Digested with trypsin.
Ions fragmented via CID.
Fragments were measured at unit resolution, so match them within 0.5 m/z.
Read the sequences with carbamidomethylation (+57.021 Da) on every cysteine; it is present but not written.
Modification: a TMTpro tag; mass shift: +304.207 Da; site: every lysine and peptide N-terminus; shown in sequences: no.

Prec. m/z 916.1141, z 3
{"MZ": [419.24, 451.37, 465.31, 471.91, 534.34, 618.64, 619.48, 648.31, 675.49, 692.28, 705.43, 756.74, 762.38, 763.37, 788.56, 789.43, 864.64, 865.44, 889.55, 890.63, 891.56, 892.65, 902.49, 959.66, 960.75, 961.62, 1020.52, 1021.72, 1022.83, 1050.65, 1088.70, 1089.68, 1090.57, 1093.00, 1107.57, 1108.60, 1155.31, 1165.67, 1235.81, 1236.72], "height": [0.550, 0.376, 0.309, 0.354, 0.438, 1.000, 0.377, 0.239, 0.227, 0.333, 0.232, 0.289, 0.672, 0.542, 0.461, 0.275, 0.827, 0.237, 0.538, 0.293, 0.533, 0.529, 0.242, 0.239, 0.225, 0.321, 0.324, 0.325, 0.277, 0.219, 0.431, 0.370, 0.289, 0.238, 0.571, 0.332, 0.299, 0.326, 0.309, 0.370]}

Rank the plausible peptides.
CPLLTAQFFEQSEEGGNDPFR, 0.99

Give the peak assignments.
419.24 = y3, 534.34 = y4, 648.31 = y5, 705.43 = y6, 762.38 = y7, 891.56 = y8, 1020.52 = y9, 1107.57 = y10, 618.64 = y11 2+, 1093.00 = y19 2+, 465.31 = b1, 675.49 = b3, 788.56 = b4, 889.55 = b5, 1088.70 = b7, 1235.81 = b8, 1021.72 = b15 2+, 756.74 = b10 2+ or y13 2+, 789.43 = b4 M+1, 890.63 = b5 M+1, 1089.68 = b7 M+1, 1108.60 = y10 M+1

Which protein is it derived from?
Glomulin (GLMN, Q92990), residues 218 to 238.